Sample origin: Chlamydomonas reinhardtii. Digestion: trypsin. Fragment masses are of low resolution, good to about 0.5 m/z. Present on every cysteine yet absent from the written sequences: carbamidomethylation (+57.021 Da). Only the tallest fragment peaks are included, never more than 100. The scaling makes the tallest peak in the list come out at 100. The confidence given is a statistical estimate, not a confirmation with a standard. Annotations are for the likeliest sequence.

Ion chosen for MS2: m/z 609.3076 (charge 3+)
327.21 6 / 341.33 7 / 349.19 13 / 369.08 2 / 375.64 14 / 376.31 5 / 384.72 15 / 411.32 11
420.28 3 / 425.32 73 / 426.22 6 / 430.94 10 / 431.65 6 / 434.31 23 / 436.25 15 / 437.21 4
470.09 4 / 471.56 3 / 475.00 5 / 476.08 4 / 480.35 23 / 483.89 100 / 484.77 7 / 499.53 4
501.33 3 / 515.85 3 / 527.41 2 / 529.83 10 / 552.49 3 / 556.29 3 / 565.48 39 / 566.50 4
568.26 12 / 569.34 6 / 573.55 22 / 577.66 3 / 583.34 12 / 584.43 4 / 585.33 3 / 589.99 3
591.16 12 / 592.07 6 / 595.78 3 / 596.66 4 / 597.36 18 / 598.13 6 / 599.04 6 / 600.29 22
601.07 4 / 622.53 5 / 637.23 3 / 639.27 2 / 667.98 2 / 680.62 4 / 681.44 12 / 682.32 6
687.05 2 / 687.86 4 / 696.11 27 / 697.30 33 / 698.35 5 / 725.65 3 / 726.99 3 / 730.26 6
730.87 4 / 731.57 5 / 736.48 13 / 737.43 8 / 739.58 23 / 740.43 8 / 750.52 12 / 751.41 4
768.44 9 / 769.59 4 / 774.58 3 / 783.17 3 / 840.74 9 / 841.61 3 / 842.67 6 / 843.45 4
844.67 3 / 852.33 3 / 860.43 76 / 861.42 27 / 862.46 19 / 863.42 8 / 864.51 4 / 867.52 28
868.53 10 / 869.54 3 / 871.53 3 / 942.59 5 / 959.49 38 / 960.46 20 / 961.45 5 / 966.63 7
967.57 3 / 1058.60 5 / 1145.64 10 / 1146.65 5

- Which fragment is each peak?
  y3	349.19
b7(2+)	384.72
b8-H2O(2+) or a4	425.32
y7(2+)	430.94
b8(2+)	434.31
y4	436.25
y4 iso1	437.21
y8(2+)	480.35
b9(2+)	483.89
y9(2+)	529.83
b10(2+)	565.48
b5	568.26
b5 iso1	569.34
y10(2+)	573.55
y5	583.34
y5 iso1	584.43
b6	681.44
b6 iso1	682.32
b12(2+)	696.11
y6	697.30
y6 iso1	698.35
b13(2+)	739.58
b7-H2O	750.52
b7	768.44
b7 iso1	769.59
b15(2+)	840.74
y7	860.43
y7 iso1	861.42
b8	867.52
b8 iso1	868.53
y8	959.49
y8 iso1	960.46
b9	966.63
b9 iso1	967.57
y9	1058.60
y10	1145.64
y10 iso1	1146.65

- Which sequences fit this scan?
  RAPQDISVVYNFSSDK (0.99)

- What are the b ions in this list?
  b5, b6, b7, b8, b9, b10, b12, b13 and b15.